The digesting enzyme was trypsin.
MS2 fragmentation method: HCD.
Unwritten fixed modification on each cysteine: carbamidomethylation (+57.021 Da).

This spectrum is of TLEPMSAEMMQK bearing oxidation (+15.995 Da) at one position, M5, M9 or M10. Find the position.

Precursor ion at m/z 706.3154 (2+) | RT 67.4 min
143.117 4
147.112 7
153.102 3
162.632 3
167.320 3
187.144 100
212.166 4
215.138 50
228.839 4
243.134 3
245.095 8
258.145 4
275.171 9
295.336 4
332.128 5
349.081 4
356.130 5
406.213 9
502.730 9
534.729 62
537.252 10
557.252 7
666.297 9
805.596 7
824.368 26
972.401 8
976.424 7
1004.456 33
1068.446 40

The fragment evidence, y4 at 537.252, y5 at 666.297 and y7 at 824.368, agrees with M5 but not with M9. The assignment to M5 agrees with y3 at 406.213, y4 at 537.252 and y7 at 824.368, while the assignment to M10 does not. The peptide is TLEPM(+15.99)SAEMMQK; the site is M5.

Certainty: very strong, 99%
Matched peaks: 147.112 -> y1, 187.144 -> a2, 215.138 -> b2, 243.134 -> int(LE), 245.095 -> int(PM(+15.99)), 258.145 -> y2-NH3, 275.171 -> y2, 332.128 -> int(PM(+15.99)S), 406.213 -> y3, 502.730 -> y9-CH4SO++, 534.729 -> y9++, 537.252 -> y4, 666.297 -> y5, 824.368 -> y7, 1004.456 -> y9-CH4SO, 1068.446 -> y9